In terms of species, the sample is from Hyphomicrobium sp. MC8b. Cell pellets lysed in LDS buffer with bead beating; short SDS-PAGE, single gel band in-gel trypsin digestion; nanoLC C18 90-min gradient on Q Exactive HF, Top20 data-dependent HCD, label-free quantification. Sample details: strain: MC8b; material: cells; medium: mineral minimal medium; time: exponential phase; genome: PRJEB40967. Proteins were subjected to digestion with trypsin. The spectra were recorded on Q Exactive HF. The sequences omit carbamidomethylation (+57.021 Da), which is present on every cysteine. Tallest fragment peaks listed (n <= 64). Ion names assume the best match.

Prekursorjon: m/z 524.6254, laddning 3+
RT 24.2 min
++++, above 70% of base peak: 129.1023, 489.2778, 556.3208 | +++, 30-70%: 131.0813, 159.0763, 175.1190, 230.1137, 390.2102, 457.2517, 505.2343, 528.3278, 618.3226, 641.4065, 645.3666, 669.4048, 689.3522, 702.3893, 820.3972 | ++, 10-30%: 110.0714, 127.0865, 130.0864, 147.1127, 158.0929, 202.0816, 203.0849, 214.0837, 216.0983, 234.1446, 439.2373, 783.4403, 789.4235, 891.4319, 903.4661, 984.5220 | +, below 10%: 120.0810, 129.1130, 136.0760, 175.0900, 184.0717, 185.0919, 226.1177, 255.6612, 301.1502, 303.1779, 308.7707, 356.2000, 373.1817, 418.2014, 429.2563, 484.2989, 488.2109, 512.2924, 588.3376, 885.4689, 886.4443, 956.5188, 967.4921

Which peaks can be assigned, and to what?
y1: 175.12
y2: 303.18
y3: 390.21
y4: 489.28
y6: 645.37
y7: 702.39
y8: 789.42
y9: 903.47
b3: 356.20
b4: 457.25
b5: 556.32
b6: 669.40
b7: 783.44
b10: 984.52
y1-NH3: 158.09
y3-NH3: 373.18
y9-NH3: 886.44
b4-H2O: 439.24
b10-NH3: 967.49
a1: 129.11
a4: 429.26
a5: 528.33
a6: 641.41
internal-NS-H2O: 184.07
internal-NS: 202.08
internal-SQ: 216.10
internal-AQT: 301.15

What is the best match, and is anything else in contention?
RAQTVLNSGGVVSQR [almost certain, 99%]
Probable second peptide in the scan: SAAMALSGGER, charge 2, m/z 525.26; its peaks: b2 159.08, b3 230.11, y4 418.20, y5 505.23, y6 618.32, y8 820.40, y9 891.43